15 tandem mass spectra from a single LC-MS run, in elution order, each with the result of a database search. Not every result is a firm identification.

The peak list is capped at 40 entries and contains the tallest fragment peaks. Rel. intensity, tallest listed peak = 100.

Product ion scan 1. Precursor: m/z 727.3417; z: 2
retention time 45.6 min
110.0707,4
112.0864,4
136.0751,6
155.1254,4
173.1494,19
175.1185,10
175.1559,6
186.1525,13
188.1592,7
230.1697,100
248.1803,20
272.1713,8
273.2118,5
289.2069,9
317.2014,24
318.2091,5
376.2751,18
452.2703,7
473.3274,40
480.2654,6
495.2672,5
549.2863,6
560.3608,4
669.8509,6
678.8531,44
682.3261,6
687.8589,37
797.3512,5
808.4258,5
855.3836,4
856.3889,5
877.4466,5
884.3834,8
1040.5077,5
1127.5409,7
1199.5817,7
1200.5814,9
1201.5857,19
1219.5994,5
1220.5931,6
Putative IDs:
1. [+229.1629]-SYS[+79.9663]C[+57.0215]SSPK[+229.1629] [0.75]
2. [+229.1629]-SYSC[+57.0215]S[+79.9663]SPK[+229.1629] [0.15]
These differ only in where the modification sits.
Measured neutral mass: 1452.669 Da
Identified fragments for the first candidate: Imm-Y = 136.0751, intact tag = 230.1697, a1 = 289.2069, b1 = 317.2014, y1 = 376.2751, a2 = 452.2703, y2 = 473.3274, b2 = 480.2654, b3-H3PO4 = 549.2863, y3 = 560.3608

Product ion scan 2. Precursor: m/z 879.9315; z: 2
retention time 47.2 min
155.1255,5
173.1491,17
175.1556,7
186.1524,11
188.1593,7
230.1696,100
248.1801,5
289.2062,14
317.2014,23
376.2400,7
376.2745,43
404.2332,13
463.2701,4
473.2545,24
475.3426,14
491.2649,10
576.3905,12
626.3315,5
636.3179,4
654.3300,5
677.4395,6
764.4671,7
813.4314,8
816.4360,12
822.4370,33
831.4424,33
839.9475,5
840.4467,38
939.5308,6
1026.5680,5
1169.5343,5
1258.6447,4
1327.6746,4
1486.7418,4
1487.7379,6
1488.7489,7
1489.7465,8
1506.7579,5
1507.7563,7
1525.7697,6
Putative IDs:
1. [+229.1629]-SSSYS[+79.9663]SSSTTVK[+229.1629] [0.45]
2. [+229.1629]-SSSYSS[+79.9663]SSTTVK[+229.1629] [0.35]
3. [+229.1629]-SSSYSSS[+79.9663]STTVK[+229.1629] [0.15]
These differ only in where the modification sits.
Measured neutral mass: 1757.848 Da
Identified fragments for the first candidate: intact tag = 230.1696, a1 = 289.2062, b1 = 317.2014, a2 = 376.2400, y1 = 376.2745, b2 = 404.2332, a3 = 463.2701, b3-H2O = 473.2545, y2 = 475.3426, b3 = 491.2649, y3 = 576.3905, a4 = 626.3315, b4-H2O = 636.3179, b4 = 654.3300, y4 = 677.4395, y5 = 764.4671

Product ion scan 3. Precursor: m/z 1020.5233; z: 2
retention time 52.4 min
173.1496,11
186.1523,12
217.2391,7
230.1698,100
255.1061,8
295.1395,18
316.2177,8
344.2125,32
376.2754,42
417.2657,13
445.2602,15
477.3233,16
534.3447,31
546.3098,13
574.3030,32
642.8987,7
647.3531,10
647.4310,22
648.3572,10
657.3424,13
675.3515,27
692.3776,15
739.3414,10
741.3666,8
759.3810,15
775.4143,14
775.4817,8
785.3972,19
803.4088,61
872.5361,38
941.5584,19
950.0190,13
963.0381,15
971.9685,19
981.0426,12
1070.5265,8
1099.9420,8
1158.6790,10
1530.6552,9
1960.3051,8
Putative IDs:
1. [+229.1629]-NTETQPTS[+79.9663]PQLGTK[+229.1629] [0.95]
Intensity explained: 72%
Backbone bonds with an ion: 11 of 13
Measured neutral mass: 2039.032 Da
Identified fragments: intact tag = 230.1698, a1 = 316.2177, b1 = 344.2125, y1 = 376.2754, a2 = 417.2657, b2 = 445.2602, y2 = 477.3233, y3 = 534.3447, a3 = 546.3098, b3 = 574.3030, a4 = 647.3531, y4 = 647.4310, b4-H2O = 657.3424, b4 = 675.3515, a5 = 775.4143, y5 = 775.4817, b5-H2O = 785.3972, b5 = 803.4088, y6 = 872.5361, y7-H3PO4 = 941.5584, b8-H3PO4 = 1070.5265

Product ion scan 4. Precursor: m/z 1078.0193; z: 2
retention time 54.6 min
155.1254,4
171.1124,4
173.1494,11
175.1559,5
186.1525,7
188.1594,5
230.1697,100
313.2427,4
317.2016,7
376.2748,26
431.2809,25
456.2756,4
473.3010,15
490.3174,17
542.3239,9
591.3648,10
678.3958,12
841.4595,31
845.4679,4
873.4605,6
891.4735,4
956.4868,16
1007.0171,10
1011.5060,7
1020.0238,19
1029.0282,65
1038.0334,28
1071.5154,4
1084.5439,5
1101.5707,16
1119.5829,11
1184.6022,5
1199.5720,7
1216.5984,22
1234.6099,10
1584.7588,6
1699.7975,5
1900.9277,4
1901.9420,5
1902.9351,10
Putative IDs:
1. [+229.1629]-SRS[+79.9663]TTELDDYSTNK[+229.1629] [0.65]
2. [+229.1629]-SRSTT[+79.9663]ELDDYSTNK[+229.1629] [0.15]
3. [+229.1629]-SRST[+79.9663]TELDDYSTNK[+229.1629] [0.15]
These differ only in where the modification sits.
Measured neutral mass: 2154.024 Da
Identified fragments for the first candidate: intact tag = 230.1697, b1 = 317.2016, y1 = 376.2748, b2-NH3 = 456.2756, b2 = 473.3010, y2 = 490.3174, b3-H3PO4 = 542.3239, y3 = 591.3648, y4 = 678.3958, y5 = 841.4595, b6-H3PO4 = 873.4605, y6 = 956.4868, p-H3PO4²⁺ = 1029.0282, y7 = 1071.5154, b8-H3PO4 = 1101.5707, y8 = 1184.6022, b9-H3PO4 = 1216.5984, y12-H3PO4 = 1584.7588

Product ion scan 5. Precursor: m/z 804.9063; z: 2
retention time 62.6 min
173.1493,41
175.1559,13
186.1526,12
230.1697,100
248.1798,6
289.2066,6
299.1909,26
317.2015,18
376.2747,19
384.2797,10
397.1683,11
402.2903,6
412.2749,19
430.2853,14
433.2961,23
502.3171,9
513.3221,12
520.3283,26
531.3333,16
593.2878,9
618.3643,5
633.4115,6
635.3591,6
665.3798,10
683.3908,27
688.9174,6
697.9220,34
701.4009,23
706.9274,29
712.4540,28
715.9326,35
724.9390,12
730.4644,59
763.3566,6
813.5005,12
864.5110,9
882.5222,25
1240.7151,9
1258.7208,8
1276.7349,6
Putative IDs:
1. [+229.1629]-SITS[+79.9663]T[+79.9663]PLSGK[+229.1629] [0.80]
2. [+229.1629]-S[+79.9663]ITST[+79.9663]PLSGK[+229.1629] [0.10]
These differ only in where the modification sits.
Measured neutral mass: 1607.798 Da
Identified fragments for the first candidate: intact tag = 230.1697, a1 = 289.2066, b1 = 317.2015, y1 = 376.2747, a2 = 402.2903, b2-H2O = 412.2749, b2 = 430.2853, y2 = 433.2961, y3-H2O = 502.3171, b3-H2O = 513.3221, y3 = 520.3283, b3 = 531.3333, y4 = 633.4115, y5-H2O = 712.4540, y5 = 730.4644, y6-H3PO4 = 813.5005

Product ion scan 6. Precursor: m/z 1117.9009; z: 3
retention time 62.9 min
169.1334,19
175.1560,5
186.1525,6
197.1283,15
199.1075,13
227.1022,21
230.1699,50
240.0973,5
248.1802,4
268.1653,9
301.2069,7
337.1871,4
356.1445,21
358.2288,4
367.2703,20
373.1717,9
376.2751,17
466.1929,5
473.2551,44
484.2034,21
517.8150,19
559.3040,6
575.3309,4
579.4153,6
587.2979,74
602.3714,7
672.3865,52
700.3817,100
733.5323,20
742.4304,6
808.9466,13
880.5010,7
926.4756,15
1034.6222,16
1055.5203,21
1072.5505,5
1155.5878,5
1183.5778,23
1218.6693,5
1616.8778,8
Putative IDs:
1. [+229.1629]-AGDNIPEEQPVAST[+79.9663]PTTVSDGENK[+229.1629]K[+229.1629] [0.35]
2. [+229.1629]-AGDNIPEEQPVAS[+79.9663]TPTTVSDGENK[+229.1629]K[+229.1629] [0.20]
3. [+229.1629]-AGDNIPEEQPVASTPT[+79.9663]TVSDGENK[+229.1629]K[+229.1629] [0.10]
4. [+229.1629]-AGDNIPEEQPVASTPTT[+79.9663]VSDGENK[+229.1629]K[+229.1629] [0.10]
5. something unlisted [0.25]
These differ only in where the modification sits.
Measured neutral mass: 3350.681 Da
Identified fragments for the first candidate: internal-PV-CO = 169.1334, internal-PV = 197.1283, internal-PT = 199.1075, internal-PE = 227.1022, intact tag = 230.1699, internal-PVA = 268.1653, b1 = 301.2069, internal-PEE = 356.1445, b2 = 358.2288, y2²⁺ = 367.2703, y1 = 376.2751, b3 = 473.2551, internal-PEEQ = 484.2034, a4 = 559.3040, b4 = 587.2979, a5 = 672.3865, b5 = 700.3817, y2 = 733.5323, y11-NH3²⁺ = 808.9466, b7 = 926.4756, b8 = 1055.5203, a9 = 1155.5878, b9 = 1183.5778, y7-NH3 = 1218.6693, y11-NH3 = 1616.8778

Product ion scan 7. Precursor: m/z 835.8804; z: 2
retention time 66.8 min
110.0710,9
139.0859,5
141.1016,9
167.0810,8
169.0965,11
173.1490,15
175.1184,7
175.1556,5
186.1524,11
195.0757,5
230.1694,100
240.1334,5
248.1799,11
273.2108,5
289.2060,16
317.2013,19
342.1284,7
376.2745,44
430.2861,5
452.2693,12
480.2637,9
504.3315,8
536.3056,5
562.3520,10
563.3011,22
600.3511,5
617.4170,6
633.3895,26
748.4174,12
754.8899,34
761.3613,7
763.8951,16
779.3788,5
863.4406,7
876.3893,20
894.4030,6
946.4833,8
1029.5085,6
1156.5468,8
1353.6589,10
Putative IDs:
1. [+229.1629]-SYT[+79.9663]M[+15.9949]DDAWK[+229.1629] [0.99]
Intensity explained: 53%
Backbone bonds with an ion: 7 of 8
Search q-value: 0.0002
Measured neutral mass: 1669.746 Da
Identified fragments: intact tag = 230.1694, a1 = 289.2060, b1 = 317.2013, y1 = 376.2745, a2 = 452.2693, b2 = 480.2637, y2 = 562.3520, b3-H3PO4 = 563.3011, y3 = 633.3895, y4 = 748.4174, y5 = 863.4406, y6-CH4SO = 946.4833

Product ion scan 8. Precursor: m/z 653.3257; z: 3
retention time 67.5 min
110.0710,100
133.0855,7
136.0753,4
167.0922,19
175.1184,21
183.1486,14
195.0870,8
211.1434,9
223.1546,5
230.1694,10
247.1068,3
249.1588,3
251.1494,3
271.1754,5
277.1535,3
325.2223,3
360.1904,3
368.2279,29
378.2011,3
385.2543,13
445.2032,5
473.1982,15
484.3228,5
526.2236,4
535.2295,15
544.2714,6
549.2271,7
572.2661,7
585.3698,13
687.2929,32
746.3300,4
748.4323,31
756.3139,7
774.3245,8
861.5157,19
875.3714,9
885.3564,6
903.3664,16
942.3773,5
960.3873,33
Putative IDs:
1. [+229.1629]-Y[+79.9663]VDSEGHLYTVPIR [0.99]
Intensity explained: 94%
Backbone bonds with an ion: 12 of 13
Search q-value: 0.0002
Measured neutral mass: 1956.955 Da
Identified fragments: Imm-H = 110.0710, Imm-Y = 136.0753, internal-GH-CO = 167.0922, y1 = 175.1184, internal-PI-CO = 183.1486, internal-GH = 195.0870, internal-PI = 211.1434, internal-HL-CO = 223.1546, intact tag = 230.1694, internal-LY-CO = 249.1588, internal-HL = 251.1494, y2-NH3 = 271.1754, internal-LY = 277.1535, internal-LYT-H2O = 360.1904, y3-NH3 = 368.2279, internal-LYT = 378.2011, y3 = 385.2543, a1 = 445.2032, b1 = 473.1982, y4 = 484.3228, a2 = 544.2714, b7²⁺ = 549.2271, b2 = 572.2661, y5 = 585.3698, b3 = 687.2929, a4 = 746.3300, y6 = 748.4323, b4-H2O = 756.3139, b4 = 774.3245, y7 = 861.5157, a5 = 875.3714, b5-H2O = 885.3564, b5 = 903.3664, b6-H2O = 942.3773, b6 = 960.3873

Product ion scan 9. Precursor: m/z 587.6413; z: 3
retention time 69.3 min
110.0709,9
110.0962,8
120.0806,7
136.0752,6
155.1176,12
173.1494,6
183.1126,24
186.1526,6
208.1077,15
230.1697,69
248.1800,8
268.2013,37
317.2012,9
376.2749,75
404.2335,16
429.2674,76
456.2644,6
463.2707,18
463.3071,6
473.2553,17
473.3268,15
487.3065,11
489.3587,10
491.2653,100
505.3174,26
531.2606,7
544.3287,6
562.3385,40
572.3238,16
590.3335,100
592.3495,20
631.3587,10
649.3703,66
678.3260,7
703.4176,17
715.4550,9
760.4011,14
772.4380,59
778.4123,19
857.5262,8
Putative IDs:
1. [+229.1629]-SSSVLS[+79.9663]LEGSEK[+229.1629] [0.99]
Intensity explained: 71%
Backbone bonds with an ion: 10 of 11
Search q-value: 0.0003
Measured neutral mass: 1759.902 Da
Identified fragments: intact tag = 230.1697, b1 = 317.2012, y1 = 376.2749, b2 = 404.2335, a3 = 463.2707, b3-H2O = 473.2553, y2-H2O = 487.3065, b3 = 491.2653, y2 = 505.3174, a4 = 562.3385, b4-H2O = 572.3238, b4 = 590.3335, y3 = 592.3495, y4-H2O = 631.3587, y4 = 649.3703, b5 = 703.4176, y5-H2O = 760.4011, b6-H3PO4 = 772.4380, y5 = 778.4123

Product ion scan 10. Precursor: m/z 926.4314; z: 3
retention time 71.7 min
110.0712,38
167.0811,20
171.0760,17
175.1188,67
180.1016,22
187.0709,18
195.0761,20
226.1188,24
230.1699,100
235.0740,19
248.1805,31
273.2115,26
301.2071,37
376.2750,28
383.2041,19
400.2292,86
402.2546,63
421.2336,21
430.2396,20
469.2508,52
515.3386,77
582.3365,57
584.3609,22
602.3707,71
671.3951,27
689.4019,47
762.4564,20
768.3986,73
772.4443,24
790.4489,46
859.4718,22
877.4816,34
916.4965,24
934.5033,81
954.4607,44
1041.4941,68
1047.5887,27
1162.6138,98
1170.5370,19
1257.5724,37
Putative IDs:
1. [+229.1629]-ATLSSTSGLDLM[+15.9949]SESGEGEIS[+79.9663]PQR [0.99]
Intensity explained: 87%
Backbone bonds with an ion: 12 of 23
Measured neutral mass: 2776.272 Da
Identified fragments: y1 = 175.1188, internal-GE = 187.0709, internal-PQ = 226.1188, intact tag = 230.1699, internal-M[+15.9949]S = 235.0740, a1 = 273.2115, b1 = 301.2071, y3-NH3 = 383.2041, y3 = 400.2292, b2 = 402.2546, y4-H3PO4 = 469.2508, b3 = 515.3386, y5-H3PO4 = 582.3365, b4-H2O = 584.3609, b4 = 602.3707, b5-H2O = 671.3951, b5 = 689.4019, a6 = 762.4564, y7-H3PO4 = 768.3986, b6-H2O = 772.4443, b6 = 790.4489, b7-H2O = 859.4718, b7 = 877.4816, b8-H2O = 916.4965, b8 = 934.5033, y9-H3PO4 = 954.4607, y10-H3PO4 = 1041.4941, b9 = 1047.5887, b10 = 1162.6138, y11-H3PO4 = 1170.5370, y12-H3PO4 = 1257.5724

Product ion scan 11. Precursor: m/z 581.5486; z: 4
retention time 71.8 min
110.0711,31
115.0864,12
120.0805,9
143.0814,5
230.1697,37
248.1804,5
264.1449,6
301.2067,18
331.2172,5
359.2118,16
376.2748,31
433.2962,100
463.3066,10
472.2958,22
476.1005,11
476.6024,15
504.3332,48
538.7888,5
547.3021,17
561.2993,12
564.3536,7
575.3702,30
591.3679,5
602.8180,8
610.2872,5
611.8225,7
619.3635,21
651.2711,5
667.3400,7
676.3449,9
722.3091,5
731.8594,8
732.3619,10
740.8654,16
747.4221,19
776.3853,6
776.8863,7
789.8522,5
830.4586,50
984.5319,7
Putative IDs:
1. [+229.1629]-ELFQT[+79.9663]PGHTEEAVAAGK[+229.1629] [0.99]
Intensity explained: 80%
Backbone bonds with an ion: 10 of 16
Measured neutral mass: 2322.165 Da
Identified fragments: Imm-H = 110.0711, internal-AA-CO = 115.0864, Imm-F = 120.0805, internal-AA = 143.0814, intact tag = 230.1697, a1 = 331.2172, b1 = 359.2118, y1 = 376.2748, y2 = 433.2962, b2 = 472.2958, y3 = 504.3332, b8-H3PO4²⁺ = 561.2993, y4 = 575.3702, a3 = 591.3679, b8²⁺ = 610.2872, b9-H3PO4²⁺ = 611.8225, b3 = 619.3635, internal-PGHTEE = 651.2711, b10-H3PO4²⁺ = 676.3449, b11-H3PO4²⁺ = 740.8654, b4 = 747.4221, b12-H3PO4²⁺ = 776.3853, b12-H3PO4²⁺+i = 776.8863, b11²⁺ = 789.8522, b5-H3PO4 = 830.4586, b7-H3PO4 = 984.5319

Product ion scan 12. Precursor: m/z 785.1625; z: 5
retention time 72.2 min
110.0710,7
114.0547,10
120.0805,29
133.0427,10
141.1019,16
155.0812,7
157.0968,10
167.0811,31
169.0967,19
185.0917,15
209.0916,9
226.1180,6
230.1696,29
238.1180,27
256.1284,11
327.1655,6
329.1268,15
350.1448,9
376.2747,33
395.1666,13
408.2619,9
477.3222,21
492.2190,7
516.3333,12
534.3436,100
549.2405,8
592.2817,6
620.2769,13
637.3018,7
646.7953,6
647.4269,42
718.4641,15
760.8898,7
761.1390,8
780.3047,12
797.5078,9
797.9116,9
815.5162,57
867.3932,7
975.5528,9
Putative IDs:
1. [+42.0106]-AEPSAATQSHSISSSSFGAEPSAPGGGGS[+79.9663]PGAC[+57.0215]PALGTK[+229.1629] [0.35]
2. [+42.0106]-AEPSAAT[+79.9663]QSHSISSSSFGAEPSAPGGGGSPGAC[+57.0215]PALGTK[+229.1629] [0.05]
3. something unlisted [0.60]
These differ only in where the modification sits.
Measured neutral mass: 3920.776 Da
Identified fragments for the first candidate: Imm-H = 110.0710, b1 = 114.0547, Imm-F = 120.0805, Imm-C(cam) = 133.0427, internal-AP-CO = 141.1019, internal-PG = 155.0812, internal-PS-CO = 157.0968, internal-PS-H2O = 167.0811, internal-AP = 169.0967, internal-PS = 185.0917, internal-APG = 226.1180, intact tag = 230.1696, internal-PSA-H2O = 238.1180, internal-PSA = 256.1284, internal-PSAA = 327.1655, internal-AC[+57.0215]P = 329.1268, y1 = 376.2747, y6²⁺ = 408.2619, y2 = 477.3222, y3-H2O = 516.3333, y3 = 534.3436, b13-NH3²⁺ = 646.7953, y4 = 647.4269, y5 = 718.4641, y6-H2O = 797.5078, y16-H3PO4²⁺ = 797.9116, y6 = 815.5162, y7 = 975.5528

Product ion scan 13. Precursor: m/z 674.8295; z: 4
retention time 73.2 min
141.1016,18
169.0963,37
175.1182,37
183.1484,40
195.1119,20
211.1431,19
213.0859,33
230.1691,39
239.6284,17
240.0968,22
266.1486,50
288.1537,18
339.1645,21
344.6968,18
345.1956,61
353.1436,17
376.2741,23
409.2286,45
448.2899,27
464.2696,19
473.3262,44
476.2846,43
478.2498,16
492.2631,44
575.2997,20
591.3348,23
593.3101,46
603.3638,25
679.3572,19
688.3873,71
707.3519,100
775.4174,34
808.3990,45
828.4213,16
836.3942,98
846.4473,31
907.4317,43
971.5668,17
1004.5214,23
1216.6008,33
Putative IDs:
1. [+229.1629]-DFTNEAPPAPLPDASASPLS[+79.9663]PHR [0.99]
Intensity explained: 83%
Backbone bonds with an ion: 8 of 22
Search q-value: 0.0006
Measured neutral mass: 2695.289 Da
Identified fragments: internal-AP-CO = 141.1016, internal-AP = 169.0963, y1 = 175.1182, internal-PL-CO = 183.1484, internal-PP = 195.1119, internal-PL = 211.1431, internal-PD = 213.0859, intact tag = 230.1691, y4-H3PO4²⁺ = 239.6284, internal-APP = 266.1486, y6-H3PO4²⁺ = 344.6968, b1 = 345.1956, y3 = 409.2286, a2 = 464.2696, internal-PPAPL = 476.2846, y4-H3PO4 = 478.2498, b2 = 492.2631, b3-H2O = 575.2997, y5-H3PO4 = 591.3348, b3 = 593.3101, a4 = 679.3572, y6-H3PO4 = 688.3873, b4 = 707.3519, y7-H3PO4 = 775.4174, a5 = 808.3990, b5 = 836.3942, y8-H3PO4 = 846.4473, b6 = 907.4317, y10-H3PO4 = 1004.5214, y12-H3PO4 = 1216.6008

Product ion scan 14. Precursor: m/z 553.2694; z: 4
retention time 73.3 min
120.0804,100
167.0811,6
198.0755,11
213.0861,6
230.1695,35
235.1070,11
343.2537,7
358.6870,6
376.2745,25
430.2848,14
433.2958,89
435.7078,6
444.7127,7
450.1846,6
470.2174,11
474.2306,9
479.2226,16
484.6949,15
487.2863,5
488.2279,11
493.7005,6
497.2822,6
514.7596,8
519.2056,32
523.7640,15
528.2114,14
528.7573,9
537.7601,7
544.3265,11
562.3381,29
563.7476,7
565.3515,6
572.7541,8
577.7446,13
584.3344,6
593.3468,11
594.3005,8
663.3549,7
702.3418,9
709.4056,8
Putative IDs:
1. [+229.1629]-RES[+79.9663]C[+57.0215]GSSVLTDFEGK[+229.1629] [0.80]
2. [+229.1629]-RESC[+57.0215]GS[+79.9663]SVLTDFEGK[+229.1629] [0.20]
These differ only in where the modification sits.
Measured neutral mass: 2209.048 Da
Identified fragments for the first candidate: Imm-F = 120.0804, intact tag = 230.1695, y1 = 376.2745, y2 = 433.2958, b6-H3PO4²⁺ = 444.7127, b5²⁺ = 450.1846, b6-H2O²⁺ = 484.6949, b7-H3PO4²⁺ = 488.2279, b6²⁺ = 493.7005, b7-H2O²⁺ = 528.2114, b8-H3PO4²⁺ = 537.7601, y3-H2O = 544.3265, y3 = 562.3381, b8-H2O²⁺ = 577.7446, b3-H3PO4 = 584.3344, b9-H3PO4²⁺ = 594.3005, b11-H3PO4²⁺ = 702.3418, y4 = 709.4056

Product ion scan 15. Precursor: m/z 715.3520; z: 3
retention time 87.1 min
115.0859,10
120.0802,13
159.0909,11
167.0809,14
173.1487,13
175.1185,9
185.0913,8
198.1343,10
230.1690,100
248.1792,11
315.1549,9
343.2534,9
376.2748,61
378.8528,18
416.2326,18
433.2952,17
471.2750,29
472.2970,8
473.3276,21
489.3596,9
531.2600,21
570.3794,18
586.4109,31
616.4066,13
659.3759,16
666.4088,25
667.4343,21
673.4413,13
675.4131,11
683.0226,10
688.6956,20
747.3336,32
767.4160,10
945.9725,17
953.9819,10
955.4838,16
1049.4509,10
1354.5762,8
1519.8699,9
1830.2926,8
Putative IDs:
1. [+229.1629]-ADDTDSQSWRS[+79.9663]PLK[+229.1629] [0.40]
2. [+229.1629]-ADDTDS[+79.9663]QSWRSPLK[+229.1629] [0.25]
3. [+229.1629]-ADDTDSQS[+79.9663]WRSPLK[+229.1629] [0.20]
4. [+229.1629]-ADDT[+79.9663]DSQSWRSPLK[+229.1629] [0.10]
These differ only in where the modification sits.
Measured neutral mass: 2143.034 Da
Identified fragments for the first candidate: Imm-W = 159.0909, intact tag = 230.1690, y1 = 376.2748, b2 = 416.2326, y2 = 489.3596, b3 = 531.2600, y3 = 586.4109, b5 = 747.3336, b8 = 1049.4509

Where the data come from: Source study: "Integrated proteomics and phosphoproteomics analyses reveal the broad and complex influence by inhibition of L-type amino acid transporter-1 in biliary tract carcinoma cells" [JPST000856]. organism=Homo sapiens. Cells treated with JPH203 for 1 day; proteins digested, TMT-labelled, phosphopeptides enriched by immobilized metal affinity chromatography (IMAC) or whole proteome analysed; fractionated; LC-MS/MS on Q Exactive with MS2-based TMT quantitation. Sample details: strain: HuCCT1; material: biliary tract cancer cells; extract: IMAC phosphopeptide enrichment. The proteins underwent trypsin digestion. These spectra were measured on Q Exactive.